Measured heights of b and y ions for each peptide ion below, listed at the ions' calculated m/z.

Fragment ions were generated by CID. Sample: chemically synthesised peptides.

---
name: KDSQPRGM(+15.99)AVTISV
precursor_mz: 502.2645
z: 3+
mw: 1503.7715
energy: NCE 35
mz: [166.084, 205.118, 230.114, 244.129, 278.640, 318.202, 331.161, 356.690, 385.201, 419.250, 458.719, 459.220, 475.260, 518.318, 523.787, 543.772, 556.273, 587.816, 589.356, 594.296, 631.332, 650.838, 688.846, 694.354, 712.374, 736.391, 769.395, 793.412, 916.431, 987.468, 1046.566, 1086.536, 1187.584]
intensity: [1, 12, 1, 1, 1, 1, 1, 1, 1, 1, 1, 1, 1, 1, 1, 9, 1, 1, 1, 11, 1, 100, 1, 95, 1, 1, 1, 1, 1, 1, 1, 1, 1]
annotation: ["b3++", "y2", "b4++", "b2", "b5++", "y3", "b3", "b6++", "b7++", "y4", "b8++", "b4", "y9++", "y5", "y10++", "b10++", "b5", "y11++", "y6", "b11++", "y12++", "b12++", "y13++", "b13++", "b6", "y7", "b7", "y8", "b8", "b9", "y10", "b10", "b11"]

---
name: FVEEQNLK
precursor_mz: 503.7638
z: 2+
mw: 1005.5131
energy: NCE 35
mz: [147.113, 247.144, 251.653, 260.197, 374.240, 376.187, 380.695, 430.230, 631.341, 633.288, 747.331, 760.384, 859.452, 860.415]
intensity: [1, 26, 1, 1, 3, 4, 1, 2, 14, 1, 1, 100, 3, 3]
annotation: ["y1", "b2", "y4++", "y2", "y3", "b3", "y6++", "y7++", "y5", "b5", "b6", "y6", "y7", "b7"]

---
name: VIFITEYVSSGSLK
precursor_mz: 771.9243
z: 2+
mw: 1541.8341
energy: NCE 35
mz: [213.160, 260.197, 339.195, 347.229, 360.228, 404.250, 420.727, 473.312, 485.248, 491.282, 535.772, 574.360, 578.314, 592.314, 665.848, 677.383, 703.403, 722.390, 840.446, 866.466, 965.534, 969.489, 1052.566, 1070.536, 1139.598, 1183.620, 1196.620, 1283.652, 1330.689, 1396.736, 1443.773]
intensity: [1, 3, 1, 22, 26, 21, 1, 21, 1, 52, 1, 13, 93, 1, 34, 45, 24, 1, 70, 26, 52, 49, 27, 100, 4, 27, 7, 5, 50, 3, 1]
annotation: ["b2", "y2", "y7++", "y3", "b3", "y4", "y8++", "b4", "y9++", "y5", "y10++", "b5", "y6", "y11++", "y12++", "y7", "b6", "y13++", "y8", "b7", "b8", "y9", "b9", "y10", "b10", "y11", "b11", "b12", "y12", "b13", "y13"]

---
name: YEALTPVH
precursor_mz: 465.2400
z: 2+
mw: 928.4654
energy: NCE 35
mz: [156.077, 227.126, 255.145, 283.668, 293.113, 319.187, 352.198, 364.150, 383.708, 453.246, 477.234, 566.330, 578.282, 637.367, 675.335, 766.409, 774.403]
intensity: [2, 1, 1, 1, 61, 1, 13, 24, 1, 26, 7, 17, 4, 100, 1, 3, 2]
annotation: ["y1", "y4++", "y2", "y5++", "b2", "y6++", "y3", "b3", "y7++", "y4", "b4", "y5", "b5", "y6", "b6", "y7", "b7"]

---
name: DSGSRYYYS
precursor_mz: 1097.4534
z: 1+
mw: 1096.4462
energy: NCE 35
mz: [347.120, 432.177, 503.221, 595.240, 666.284, 751.341, 829.348, 838.373, 895.394, 982.427, 992.411]
intensity: [1, 1, 2, 1, 1, 1, 2, 1, 4, 100, 11]
annotation: ["b4", "y3", "b5", "y4", "b6", "y5", "b7", "y6", "y7", "y8", "b8"]